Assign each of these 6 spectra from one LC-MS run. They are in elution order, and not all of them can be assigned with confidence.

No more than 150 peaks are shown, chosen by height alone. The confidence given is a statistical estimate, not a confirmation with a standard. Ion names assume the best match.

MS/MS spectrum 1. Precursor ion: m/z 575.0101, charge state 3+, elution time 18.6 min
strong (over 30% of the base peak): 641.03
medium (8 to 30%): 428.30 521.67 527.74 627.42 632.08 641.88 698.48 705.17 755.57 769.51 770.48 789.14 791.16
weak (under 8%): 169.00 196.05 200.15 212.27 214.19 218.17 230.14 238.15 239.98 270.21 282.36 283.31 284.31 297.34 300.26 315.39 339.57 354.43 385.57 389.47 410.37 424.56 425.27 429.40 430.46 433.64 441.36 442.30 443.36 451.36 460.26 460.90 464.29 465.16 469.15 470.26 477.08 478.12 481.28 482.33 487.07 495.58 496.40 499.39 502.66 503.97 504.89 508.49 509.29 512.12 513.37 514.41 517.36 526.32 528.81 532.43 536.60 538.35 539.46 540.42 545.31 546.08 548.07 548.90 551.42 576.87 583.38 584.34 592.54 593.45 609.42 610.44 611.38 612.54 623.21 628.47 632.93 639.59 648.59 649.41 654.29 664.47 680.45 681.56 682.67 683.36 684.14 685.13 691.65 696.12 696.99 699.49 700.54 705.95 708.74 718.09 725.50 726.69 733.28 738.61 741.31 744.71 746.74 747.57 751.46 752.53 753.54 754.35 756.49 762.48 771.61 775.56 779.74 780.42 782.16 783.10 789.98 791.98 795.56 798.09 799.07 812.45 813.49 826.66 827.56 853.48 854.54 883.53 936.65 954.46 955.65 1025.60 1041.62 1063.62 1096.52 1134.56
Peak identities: 428.30 = y4, 627.42 = y6 +AK, 698.48 = y7 +A, 769.51 = y8 +A, 641.03 = y13^2, 705.17 = y14^2 +K, 755.57 = y15^2 +T, 791.16 = y16^2 +A, 527.74 = y16^3, 826.66 = y17^2 +A, 540.42 = b6, 611.38 = b7 +A, 648.59 = b14^2, 753.54 = b16^2 +PL, 789.14 = b17^2 +A, 538.35 = y5-H2O, 609.42 = y6-H2O, 680.45 = y7-H2O, 632.08 = y13-H2O^2, 425.27 = b5-H2O, 521.67 = y10^2 or y16-H2O^3, 429.40 = y4 isotope, 610.44 = y6-H2O isotope, 628.47 = y6 isotope, 681.56 = y7-H2O isotope, 699.49 = y7 isotope, 770.48 = y8 isotope
Candidate sequences:
- AAATKPAASK[Carbamidomethyl]AAAKPLAK | moderate, 75%

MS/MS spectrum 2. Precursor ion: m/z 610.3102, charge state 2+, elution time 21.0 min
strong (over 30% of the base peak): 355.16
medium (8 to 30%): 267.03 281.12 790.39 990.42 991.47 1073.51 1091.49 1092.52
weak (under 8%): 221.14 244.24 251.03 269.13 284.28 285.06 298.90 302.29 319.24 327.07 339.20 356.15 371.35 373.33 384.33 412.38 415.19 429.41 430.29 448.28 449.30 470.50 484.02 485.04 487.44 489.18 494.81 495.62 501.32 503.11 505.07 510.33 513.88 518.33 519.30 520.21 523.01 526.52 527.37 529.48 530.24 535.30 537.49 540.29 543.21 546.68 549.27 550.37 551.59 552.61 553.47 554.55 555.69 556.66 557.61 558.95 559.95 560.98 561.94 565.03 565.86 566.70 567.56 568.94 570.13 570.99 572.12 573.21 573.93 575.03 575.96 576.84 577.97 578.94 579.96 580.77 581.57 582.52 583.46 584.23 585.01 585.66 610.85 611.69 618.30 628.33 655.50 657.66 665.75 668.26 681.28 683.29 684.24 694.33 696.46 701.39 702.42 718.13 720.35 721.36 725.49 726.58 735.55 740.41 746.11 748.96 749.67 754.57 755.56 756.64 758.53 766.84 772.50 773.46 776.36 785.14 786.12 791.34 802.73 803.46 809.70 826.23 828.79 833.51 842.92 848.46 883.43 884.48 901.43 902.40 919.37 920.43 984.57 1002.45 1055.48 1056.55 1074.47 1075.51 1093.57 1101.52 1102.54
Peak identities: 319.24 = y3 +TAK, 448.28 = y4 +E, 519.30 = y5 +A, 618.30 = y6 +V, 790.39 = y7 +D[Carbamidomethyl], 919.37 = y8 +E, 990.42 = y9 +A, 1091.49 = y10 +T, 701.39 = b6, 1073.51 = b10, 684.24 = b6-NH3, 883.43 = b8-H2O, 884.48 = b8-NH3, 1055.48 = b10-H2O, 520.21 = y5 isotope, 702.42 = b6 isotope, 791.34 = y7 isotope, 920.43 = y8 isotope, 991.47 = y9 isotope, 1056.55 = b10-H2O isotope, 1092.52 = y10 isotope
Candidate sequences:
- KTAED[Carbamidomethyl]VAETAK | moderate, 70%
- KTAE[Carbamidomethyl]DVAETAK | very low, 5%
The peaks do not settle the modification site.

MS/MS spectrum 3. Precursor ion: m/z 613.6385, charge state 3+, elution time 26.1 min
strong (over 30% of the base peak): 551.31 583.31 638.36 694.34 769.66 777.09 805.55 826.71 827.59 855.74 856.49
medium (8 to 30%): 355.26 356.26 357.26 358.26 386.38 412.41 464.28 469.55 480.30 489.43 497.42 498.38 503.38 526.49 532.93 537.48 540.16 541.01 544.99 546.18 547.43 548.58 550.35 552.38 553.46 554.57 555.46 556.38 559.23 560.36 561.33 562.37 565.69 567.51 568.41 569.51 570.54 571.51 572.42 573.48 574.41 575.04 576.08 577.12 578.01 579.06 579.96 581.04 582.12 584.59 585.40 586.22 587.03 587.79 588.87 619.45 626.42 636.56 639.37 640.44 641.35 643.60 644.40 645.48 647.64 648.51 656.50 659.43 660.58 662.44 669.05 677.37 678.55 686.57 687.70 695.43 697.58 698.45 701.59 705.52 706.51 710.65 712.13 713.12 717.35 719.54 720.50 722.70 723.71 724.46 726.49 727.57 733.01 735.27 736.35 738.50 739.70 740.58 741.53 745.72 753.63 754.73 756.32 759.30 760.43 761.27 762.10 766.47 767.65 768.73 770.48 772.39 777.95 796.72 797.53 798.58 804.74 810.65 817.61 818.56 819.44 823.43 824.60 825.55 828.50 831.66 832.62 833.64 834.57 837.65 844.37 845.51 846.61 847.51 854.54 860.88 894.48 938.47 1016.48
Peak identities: no ion series assigned
Candidate sequences: no confident match

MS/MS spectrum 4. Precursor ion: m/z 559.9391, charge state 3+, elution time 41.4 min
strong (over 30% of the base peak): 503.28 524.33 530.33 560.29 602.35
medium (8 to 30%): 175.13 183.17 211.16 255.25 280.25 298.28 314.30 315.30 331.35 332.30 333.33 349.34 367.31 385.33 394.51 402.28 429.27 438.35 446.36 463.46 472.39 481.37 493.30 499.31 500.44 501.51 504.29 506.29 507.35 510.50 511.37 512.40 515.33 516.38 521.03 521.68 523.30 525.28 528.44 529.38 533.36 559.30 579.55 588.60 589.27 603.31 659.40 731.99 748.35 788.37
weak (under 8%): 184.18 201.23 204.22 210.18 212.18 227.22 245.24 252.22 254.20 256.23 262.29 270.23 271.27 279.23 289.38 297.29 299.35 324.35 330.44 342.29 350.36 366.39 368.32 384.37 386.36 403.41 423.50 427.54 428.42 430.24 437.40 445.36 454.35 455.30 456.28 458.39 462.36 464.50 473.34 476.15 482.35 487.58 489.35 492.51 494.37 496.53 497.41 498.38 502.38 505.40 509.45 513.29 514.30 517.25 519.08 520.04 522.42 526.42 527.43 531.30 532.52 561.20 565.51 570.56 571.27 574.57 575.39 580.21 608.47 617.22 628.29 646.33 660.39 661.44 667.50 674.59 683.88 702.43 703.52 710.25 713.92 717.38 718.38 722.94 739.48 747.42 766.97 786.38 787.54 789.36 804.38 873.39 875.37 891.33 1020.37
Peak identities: 446.36 = y4, 503.28 = y5 +G, 602.35 = y6 +V, 788.37 = y7 +W, 438.35 = y8^2 +S, 510.50 = y10^2 +GS, 530.33 = b4, 659.40 = b5 +E, 588.60 = b10^2, 402.28 = b3 or b7^2, 429.27 = y4-NH3 or y8-H2O^2, 504.29 = y5 isotope, 531.30 = b4 isotope, 603.31 = y6 isotope, 660.39 = b5 isotope, 789.36 = y7 isotope
Candidate sequences:
- [Carbamidomethyl]-NTEKEGSSWVGGIEK | very low, 30%
- NTEK[Carbamidomethyl]EGSSWVGGIEK | very low, 20%
- NTE[Carbamidomethyl]KEGSSWVGGIEK | very low, 15%
- NTEKE[Carbamidomethyl]GSSWVGGIEK | very low, 10%
The peaks do not settle the modification site.

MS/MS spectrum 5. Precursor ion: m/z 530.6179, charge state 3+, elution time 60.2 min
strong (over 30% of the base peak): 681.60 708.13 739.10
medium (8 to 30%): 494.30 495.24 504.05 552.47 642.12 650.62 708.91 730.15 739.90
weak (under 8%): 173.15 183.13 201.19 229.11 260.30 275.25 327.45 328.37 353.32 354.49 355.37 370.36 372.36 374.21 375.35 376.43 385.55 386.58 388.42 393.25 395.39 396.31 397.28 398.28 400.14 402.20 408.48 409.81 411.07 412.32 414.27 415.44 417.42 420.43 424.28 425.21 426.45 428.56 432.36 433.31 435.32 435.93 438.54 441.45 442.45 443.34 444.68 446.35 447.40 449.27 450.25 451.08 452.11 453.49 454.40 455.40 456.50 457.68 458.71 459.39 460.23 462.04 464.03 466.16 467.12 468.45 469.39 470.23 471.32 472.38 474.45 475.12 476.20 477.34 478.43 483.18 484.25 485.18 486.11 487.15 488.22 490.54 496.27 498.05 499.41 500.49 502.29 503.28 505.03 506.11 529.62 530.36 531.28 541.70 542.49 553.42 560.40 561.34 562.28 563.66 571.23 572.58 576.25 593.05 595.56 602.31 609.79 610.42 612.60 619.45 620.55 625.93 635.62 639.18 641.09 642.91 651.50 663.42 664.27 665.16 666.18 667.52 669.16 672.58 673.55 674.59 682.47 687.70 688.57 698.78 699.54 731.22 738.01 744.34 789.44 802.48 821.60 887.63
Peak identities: no ion series assigned
Candidate sequences: unidentified

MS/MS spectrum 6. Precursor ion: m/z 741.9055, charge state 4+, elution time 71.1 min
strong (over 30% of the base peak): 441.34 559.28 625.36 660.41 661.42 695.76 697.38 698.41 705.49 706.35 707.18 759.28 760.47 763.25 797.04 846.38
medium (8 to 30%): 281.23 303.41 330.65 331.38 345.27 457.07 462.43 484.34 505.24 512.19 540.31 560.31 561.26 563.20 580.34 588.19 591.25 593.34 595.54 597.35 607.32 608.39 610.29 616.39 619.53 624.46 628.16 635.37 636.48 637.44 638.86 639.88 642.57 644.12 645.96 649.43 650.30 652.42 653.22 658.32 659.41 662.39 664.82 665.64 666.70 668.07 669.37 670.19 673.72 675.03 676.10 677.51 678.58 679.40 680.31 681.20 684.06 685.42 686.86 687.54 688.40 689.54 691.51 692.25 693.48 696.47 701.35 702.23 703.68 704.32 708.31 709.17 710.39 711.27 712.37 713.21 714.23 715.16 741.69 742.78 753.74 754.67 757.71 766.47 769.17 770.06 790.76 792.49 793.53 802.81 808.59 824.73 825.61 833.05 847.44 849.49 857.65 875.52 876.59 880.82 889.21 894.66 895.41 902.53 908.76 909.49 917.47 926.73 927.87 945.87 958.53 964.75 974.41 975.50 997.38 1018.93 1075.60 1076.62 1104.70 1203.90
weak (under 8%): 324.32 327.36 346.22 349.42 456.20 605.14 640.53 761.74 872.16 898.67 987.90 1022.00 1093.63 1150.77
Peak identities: 559.28 = y5, 660.41 = y6 +T, 759.28 = y7 +V, 846.38 = y8 +S, 917.47 = y9 +A, 974.41 = y10 +G, 958.53 = y18^2, 760.47 = b13^2, 706.35 = y20^3 or a6, 560.31 = y5 isotope, 661.42 = y6 isotope, 847.44 = y8 isotope, 975.50 = y10 isotope
Candidate sequences:
- ALH[Carbamidomethyl]QQVDSLTKQIEKLTGASVTPISSR | very low, 30%
- [Carbamidomethyl]-ALHQQVDSLTKQIEKLTGASVTPISSR | very low, 20%
- ALHQQVDSLTK[Carbamidomethyl]QIEKLTGASVTPISSR | very low, 15%
- ALHQQVD[Carbamidomethyl]SLTKQIEKLTGASVTPISSR | very low, 5%
The peaks do not settle the modification site.

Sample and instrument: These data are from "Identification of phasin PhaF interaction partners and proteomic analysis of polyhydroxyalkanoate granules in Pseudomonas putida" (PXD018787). The sample was prepared from Pseudomonas putida KT2440. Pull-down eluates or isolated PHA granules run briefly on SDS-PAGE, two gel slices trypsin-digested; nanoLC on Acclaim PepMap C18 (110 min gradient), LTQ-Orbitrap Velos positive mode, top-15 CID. Recorded for this sample: strain: KT2440; material: soluble cell lysate, Ni-Sepharose eluate; treatment: His6-PhaF bait pull-down; medium: M63 nitrogen-limited minimal medium with 15 mM sodium octanoate; time: 24 hours; extract: Ni-Sepharose affinity elution. Digestion enzyme: trypsin. Instrument: LTQ Orbitrap Velos (fragmentation by CID). Fragment tolerance: 0.5 m/z.